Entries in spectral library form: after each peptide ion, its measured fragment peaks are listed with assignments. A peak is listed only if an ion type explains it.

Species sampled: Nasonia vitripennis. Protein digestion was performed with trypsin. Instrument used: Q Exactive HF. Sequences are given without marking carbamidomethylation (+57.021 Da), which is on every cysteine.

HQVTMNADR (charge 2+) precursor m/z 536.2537
(84.0453 4%) imm. Q-NH3
(110.0714 100%) imm. H
(175.1189 29%) y1
(248.1115 4%) b2-H2O
(249.0971 17%) b2-NH3
(266.1243 37%) b2
(347.1828 9%) b3-H2O
(458.7191 4%) y8-H2O(2+)
(606.2618 6%) y5
(707.3114 25%) y6
(806.3812 59%) y7
(917.4175 4%) y8-NH3
(934.4478 22%) y8
Estimated confidence: 99%

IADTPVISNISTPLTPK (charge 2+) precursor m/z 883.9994
(129.1016 11%) y1-H2O
(147.1134 5%) y1
(157.1329 15%) a2
(169.1328 24%) int(PV-CO)
(185.1278 26%) b2
(189.0870 8%) int(ST)
(197.1277 29%) int(PV)
(201.1230 6%) int(IS)
(217.0814 25%) int(DT)
(226.1555 7%) y2-H2O
(244.1647 45%) y2
(270.1089 5%) int(ADT-H2O)
(288.1174 14%) int(ADT)
(300.1542 30%) b3
(310.2123 18%) int(PVI)
(312.1915 7%) int(TPL)
(345.2131 16%) y3
(373.2060 6%) a4
(383.1887 9%) b4-H2O
(401.2017 36%) b4
(480.2424 5%) b5-H2O
(498.2499 9%) b5
(537.3353 6%) y5-H2O
(555.3489 51%) y5
(579.3104 13%) b6-H2O
(597.3229 16%) b6
(624.3735 8%) int(PVISNI)
(656.3918 12%) y6
(683.8964 22%) y13(2+)
(692.3963 7%) b7-H2O
(710.4064 9%) b7
(725.4116 5%) y7-H2O
(734.4228 5%) y14(2+)
(743.4286 36%) y7
(856.5104 14%) y8
(911.4750 3%) b9
(970.5554 23%) y9
(1024.5699 5%) b10
(1057.5842 90%) y10
(1170.6700 53%) y11
(1269.7451 14%) y12
(1349.7617 5%) y13-NH3
(1366.7894 100%) y13
(1582.8660 7%) y15
Estimated confidence: 99%

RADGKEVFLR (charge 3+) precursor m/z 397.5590
(84.0447 12%) imm. E-H2O
(84.0812 49%) imm. K-NH3
(86.0969 100%) imm. L/I
(102.0550 10%) imm. E
(120.0811 23%) imm. F
(129.1130 5%) a1
(175.1193 27%) y1
(255.6412 9%) b5-H2O(2+)
(288.2011 13%) y2
(320.1637 15%) b6-H2O(2+)
(329.1672 18%) b6(2+)
(343.1717 34%) b3
(387.7227 7%) y6-NH3(2+)
(400.1944 21%) b4
(435.2711 37%) y3
(528.2879 22%) b5
(534.3409 37%) y4
(657.3268 9%) b6
(663.3810 24%) y5
Estimated confidence: 99%

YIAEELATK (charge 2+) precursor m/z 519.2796
(84.0449 5%) imm. E-H2O
(84.0812 26%) imm. K-NH3
(86.0968 56%) imm. L/I
(102.0552 9%) imm. E
(129.1020 41%) y1-H2O
(130.0866 6%) y1-NH3
(136.0754 91%) imm. Y
(147.1124 12%) y1
(173.0916 3%) int(AT)
(201.0869 4%) int(AE)
(230.1500 4%) y2-H2O
(248.1602 10%) y2
(249.1591 100%) a2
(277.1537 18%) b2
(319.1973 12%) y3
(330.1289 7%) int(AEE)
(432.2808 6%) y4
(443.2143 5%) int(IAEE)
(561.3260 7%) y5
(690.3645 7%) y6
(761.4023 67%) y7
(874.4790 4%) y8
Estimated confidence: 99%